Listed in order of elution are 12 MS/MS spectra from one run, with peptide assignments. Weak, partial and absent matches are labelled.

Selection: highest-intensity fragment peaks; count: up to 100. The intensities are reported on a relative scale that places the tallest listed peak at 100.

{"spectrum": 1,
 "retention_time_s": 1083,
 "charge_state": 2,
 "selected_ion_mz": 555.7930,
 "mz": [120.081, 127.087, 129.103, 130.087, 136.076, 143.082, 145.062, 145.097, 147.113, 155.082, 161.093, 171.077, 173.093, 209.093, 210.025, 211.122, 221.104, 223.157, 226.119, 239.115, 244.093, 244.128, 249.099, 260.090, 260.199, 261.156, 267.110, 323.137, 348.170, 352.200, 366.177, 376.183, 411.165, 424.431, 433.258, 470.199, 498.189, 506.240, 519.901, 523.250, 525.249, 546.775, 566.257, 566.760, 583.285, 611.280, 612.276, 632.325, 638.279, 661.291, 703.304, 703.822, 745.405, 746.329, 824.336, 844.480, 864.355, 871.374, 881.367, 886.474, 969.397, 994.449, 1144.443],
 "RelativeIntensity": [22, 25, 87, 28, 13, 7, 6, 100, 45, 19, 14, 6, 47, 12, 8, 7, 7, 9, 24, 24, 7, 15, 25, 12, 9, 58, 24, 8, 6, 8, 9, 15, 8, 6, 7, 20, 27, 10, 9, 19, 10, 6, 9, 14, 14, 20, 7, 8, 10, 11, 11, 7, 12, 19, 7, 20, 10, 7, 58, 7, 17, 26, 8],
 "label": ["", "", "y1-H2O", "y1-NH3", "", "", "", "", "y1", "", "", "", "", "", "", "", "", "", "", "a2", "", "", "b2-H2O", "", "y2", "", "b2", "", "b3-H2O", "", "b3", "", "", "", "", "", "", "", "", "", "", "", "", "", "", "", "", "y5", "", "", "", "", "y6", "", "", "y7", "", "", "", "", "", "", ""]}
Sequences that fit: {"EHVINEELK": 0.85}

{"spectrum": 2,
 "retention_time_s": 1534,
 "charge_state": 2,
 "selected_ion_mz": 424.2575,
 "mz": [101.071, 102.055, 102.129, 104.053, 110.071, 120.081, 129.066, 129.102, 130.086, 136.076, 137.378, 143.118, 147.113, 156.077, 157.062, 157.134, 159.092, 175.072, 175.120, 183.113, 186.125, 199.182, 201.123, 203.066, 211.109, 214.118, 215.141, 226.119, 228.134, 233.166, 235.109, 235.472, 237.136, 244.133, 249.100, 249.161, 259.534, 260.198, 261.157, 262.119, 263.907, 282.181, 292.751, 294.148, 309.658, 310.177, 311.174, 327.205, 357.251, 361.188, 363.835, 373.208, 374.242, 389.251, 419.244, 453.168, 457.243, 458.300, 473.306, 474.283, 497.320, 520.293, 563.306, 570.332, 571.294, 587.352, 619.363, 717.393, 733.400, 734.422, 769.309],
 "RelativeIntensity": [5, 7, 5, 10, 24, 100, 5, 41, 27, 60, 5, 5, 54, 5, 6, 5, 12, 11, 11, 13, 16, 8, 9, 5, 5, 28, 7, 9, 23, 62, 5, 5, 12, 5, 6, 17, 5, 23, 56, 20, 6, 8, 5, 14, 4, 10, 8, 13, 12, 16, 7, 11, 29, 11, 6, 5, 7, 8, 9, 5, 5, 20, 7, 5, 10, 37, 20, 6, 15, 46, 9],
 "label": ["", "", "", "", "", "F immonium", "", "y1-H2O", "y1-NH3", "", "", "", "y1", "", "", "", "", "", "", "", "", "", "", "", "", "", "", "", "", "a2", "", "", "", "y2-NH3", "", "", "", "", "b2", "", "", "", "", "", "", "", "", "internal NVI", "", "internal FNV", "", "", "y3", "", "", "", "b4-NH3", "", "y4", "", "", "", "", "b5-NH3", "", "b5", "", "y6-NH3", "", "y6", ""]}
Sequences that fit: {"IFNVINK": 0.95}

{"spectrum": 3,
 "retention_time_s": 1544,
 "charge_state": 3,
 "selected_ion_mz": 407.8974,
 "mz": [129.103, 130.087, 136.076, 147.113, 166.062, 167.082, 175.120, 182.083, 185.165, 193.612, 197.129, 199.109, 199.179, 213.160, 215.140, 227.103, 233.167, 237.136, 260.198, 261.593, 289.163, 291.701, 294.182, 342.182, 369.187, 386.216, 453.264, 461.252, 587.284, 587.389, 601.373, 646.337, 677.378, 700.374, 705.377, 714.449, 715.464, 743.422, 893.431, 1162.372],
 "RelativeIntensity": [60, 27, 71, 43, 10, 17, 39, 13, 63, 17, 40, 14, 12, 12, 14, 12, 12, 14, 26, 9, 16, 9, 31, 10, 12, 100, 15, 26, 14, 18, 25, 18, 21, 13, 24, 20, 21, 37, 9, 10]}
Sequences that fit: none found

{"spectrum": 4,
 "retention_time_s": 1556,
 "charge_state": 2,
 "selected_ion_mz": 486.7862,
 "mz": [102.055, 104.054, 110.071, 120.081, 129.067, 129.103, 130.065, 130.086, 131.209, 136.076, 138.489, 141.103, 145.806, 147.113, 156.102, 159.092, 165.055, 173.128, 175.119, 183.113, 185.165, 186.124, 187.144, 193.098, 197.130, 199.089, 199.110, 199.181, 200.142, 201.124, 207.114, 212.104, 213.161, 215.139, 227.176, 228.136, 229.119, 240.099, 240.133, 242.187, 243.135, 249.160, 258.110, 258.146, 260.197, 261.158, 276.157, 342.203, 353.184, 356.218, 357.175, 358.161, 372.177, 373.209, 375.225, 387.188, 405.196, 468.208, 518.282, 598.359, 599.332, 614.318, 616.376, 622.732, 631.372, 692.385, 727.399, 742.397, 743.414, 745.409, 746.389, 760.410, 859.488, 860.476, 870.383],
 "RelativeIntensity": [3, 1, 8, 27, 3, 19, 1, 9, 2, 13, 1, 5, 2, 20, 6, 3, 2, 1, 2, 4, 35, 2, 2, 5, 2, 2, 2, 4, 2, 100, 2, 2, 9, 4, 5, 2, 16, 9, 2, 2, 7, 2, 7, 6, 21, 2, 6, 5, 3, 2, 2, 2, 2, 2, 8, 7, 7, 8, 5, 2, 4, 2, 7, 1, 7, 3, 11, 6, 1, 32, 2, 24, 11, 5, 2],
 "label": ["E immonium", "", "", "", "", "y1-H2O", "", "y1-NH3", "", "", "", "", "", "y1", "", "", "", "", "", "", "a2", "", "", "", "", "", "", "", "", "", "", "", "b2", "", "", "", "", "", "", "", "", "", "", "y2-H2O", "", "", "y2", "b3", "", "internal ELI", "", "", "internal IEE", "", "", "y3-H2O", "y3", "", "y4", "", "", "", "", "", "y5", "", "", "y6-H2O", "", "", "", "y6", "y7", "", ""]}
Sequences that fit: {"IVELIEEK": 0.98}

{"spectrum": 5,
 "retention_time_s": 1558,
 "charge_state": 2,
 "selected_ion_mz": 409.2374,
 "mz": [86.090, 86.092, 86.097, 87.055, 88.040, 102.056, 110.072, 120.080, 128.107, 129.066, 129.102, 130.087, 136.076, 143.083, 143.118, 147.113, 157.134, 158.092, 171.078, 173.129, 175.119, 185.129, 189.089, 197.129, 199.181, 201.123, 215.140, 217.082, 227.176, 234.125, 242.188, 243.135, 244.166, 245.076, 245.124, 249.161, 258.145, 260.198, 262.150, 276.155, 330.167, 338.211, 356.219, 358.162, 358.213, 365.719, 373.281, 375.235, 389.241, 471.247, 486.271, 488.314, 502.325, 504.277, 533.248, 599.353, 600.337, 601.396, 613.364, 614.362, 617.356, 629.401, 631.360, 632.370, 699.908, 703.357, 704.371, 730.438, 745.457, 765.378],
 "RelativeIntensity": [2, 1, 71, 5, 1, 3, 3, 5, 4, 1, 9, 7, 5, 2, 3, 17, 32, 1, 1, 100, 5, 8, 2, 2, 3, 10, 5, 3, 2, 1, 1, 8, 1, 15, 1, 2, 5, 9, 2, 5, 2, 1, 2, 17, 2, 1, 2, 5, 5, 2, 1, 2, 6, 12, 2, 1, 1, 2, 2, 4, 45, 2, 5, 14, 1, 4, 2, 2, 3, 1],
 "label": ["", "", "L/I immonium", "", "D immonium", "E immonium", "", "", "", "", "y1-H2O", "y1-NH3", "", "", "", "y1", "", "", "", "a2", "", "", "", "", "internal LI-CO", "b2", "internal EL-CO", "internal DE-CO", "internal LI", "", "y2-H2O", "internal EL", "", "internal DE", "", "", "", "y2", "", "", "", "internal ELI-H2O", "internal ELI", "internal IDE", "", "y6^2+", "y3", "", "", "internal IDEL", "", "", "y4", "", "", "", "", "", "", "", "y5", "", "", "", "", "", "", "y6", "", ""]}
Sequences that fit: {"SIDELIK": 0.90}

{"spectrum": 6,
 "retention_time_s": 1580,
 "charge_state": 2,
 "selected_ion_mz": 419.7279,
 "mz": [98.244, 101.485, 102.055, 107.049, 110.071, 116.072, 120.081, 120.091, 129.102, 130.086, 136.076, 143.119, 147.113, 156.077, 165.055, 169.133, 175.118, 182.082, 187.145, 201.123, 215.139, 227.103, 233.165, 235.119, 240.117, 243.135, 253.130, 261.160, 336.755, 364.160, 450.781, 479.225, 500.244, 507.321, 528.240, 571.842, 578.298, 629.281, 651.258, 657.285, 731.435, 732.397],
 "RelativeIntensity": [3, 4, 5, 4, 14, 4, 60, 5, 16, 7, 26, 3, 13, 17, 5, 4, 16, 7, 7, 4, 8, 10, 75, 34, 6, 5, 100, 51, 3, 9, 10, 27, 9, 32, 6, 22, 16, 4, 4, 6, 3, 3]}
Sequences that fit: unassigned

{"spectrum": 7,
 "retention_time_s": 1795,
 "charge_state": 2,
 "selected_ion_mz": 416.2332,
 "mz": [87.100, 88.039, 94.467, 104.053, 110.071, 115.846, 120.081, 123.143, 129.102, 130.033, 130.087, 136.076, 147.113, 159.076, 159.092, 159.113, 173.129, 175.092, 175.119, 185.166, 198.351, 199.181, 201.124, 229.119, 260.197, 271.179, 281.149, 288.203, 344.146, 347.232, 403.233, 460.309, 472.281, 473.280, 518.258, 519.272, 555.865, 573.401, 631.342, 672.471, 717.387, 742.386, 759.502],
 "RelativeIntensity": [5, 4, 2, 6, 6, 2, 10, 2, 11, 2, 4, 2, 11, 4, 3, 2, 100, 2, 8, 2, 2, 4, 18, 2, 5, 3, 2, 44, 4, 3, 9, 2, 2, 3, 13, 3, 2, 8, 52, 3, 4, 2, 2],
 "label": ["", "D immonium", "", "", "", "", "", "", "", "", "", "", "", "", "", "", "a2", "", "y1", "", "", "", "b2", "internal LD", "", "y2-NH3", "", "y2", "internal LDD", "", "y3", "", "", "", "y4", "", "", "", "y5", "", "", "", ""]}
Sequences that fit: {"SILDDLR": 0.85}

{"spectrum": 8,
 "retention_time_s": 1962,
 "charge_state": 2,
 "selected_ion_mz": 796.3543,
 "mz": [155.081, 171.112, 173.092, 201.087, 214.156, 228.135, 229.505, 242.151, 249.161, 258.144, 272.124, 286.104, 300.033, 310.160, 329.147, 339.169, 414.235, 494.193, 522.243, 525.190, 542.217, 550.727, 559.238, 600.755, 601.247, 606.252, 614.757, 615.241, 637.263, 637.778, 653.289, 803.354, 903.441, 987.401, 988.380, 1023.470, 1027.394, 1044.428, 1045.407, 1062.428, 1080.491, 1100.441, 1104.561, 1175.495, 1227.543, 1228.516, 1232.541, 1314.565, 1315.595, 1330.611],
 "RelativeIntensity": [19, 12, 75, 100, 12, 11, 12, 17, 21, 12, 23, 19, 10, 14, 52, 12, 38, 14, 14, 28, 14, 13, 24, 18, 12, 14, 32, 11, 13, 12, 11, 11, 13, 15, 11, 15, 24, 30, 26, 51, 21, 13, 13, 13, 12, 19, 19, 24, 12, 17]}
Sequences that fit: not identified

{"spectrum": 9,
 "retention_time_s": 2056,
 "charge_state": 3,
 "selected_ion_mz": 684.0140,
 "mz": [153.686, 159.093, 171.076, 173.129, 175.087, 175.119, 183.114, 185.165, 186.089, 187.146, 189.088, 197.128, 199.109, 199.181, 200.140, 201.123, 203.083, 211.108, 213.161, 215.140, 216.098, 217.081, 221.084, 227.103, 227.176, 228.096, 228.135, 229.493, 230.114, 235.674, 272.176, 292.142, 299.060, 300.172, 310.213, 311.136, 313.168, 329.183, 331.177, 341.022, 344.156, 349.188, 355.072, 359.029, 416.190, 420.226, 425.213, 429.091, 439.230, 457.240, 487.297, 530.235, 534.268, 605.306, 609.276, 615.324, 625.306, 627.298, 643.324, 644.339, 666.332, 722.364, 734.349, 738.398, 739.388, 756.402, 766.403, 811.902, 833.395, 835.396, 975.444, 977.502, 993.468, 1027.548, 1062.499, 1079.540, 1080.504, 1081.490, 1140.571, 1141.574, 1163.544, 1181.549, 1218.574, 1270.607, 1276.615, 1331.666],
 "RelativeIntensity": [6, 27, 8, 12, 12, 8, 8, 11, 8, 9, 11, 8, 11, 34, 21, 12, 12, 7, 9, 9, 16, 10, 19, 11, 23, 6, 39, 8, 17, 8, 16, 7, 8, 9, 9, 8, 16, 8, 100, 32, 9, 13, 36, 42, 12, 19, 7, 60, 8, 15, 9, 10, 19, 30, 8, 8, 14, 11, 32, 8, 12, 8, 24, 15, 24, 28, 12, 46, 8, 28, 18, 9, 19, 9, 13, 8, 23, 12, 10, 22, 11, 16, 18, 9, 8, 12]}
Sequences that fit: no confident match

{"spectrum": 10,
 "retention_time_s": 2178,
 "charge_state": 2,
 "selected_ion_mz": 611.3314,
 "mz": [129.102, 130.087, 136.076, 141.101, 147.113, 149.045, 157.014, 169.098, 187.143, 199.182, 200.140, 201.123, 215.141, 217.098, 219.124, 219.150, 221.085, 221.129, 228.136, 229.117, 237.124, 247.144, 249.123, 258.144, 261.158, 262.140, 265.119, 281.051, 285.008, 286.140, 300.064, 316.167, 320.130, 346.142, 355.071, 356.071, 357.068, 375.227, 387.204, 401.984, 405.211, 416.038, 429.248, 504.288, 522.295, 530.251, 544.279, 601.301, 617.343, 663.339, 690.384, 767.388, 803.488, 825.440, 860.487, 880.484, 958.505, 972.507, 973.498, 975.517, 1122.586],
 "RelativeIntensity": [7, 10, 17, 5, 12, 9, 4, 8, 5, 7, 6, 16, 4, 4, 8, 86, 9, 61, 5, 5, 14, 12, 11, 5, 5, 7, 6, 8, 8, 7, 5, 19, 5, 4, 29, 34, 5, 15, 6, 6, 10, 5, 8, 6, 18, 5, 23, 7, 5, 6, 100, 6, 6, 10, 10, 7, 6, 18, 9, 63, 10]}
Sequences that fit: not identified

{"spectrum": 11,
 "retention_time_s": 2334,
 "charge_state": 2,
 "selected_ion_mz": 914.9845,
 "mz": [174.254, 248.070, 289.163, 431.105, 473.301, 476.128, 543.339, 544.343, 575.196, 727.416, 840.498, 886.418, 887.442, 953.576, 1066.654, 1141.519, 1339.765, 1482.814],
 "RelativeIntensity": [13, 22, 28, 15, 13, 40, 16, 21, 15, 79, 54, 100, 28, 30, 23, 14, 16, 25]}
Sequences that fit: no confident match

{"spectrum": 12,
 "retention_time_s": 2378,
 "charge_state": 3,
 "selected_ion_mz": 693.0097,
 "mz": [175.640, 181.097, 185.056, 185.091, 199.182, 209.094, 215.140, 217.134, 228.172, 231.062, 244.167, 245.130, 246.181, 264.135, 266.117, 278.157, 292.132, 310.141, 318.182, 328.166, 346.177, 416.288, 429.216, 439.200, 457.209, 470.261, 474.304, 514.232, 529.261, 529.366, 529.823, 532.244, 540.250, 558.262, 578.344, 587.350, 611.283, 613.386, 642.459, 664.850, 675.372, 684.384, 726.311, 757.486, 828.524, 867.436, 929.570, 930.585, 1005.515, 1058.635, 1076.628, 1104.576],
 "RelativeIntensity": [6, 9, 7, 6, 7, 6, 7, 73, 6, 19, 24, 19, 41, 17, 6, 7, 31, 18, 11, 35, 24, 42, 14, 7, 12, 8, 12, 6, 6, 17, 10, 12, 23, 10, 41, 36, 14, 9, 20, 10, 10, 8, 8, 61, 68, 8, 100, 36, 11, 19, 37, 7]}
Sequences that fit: unassigned

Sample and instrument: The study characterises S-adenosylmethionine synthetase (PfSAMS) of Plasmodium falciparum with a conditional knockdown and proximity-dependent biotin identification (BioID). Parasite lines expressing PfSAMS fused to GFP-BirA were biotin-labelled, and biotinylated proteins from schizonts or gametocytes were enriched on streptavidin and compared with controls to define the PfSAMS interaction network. Sample conditions: organism: Plasmodium falciparum; strain: NF54; extract: streptavidin pull-down of biotinylated proteins; method: nanoLC-MS/MS Orbitrap Exploris 480 DDA positive mode. Digestion: trypsin. Fragmented using HCD.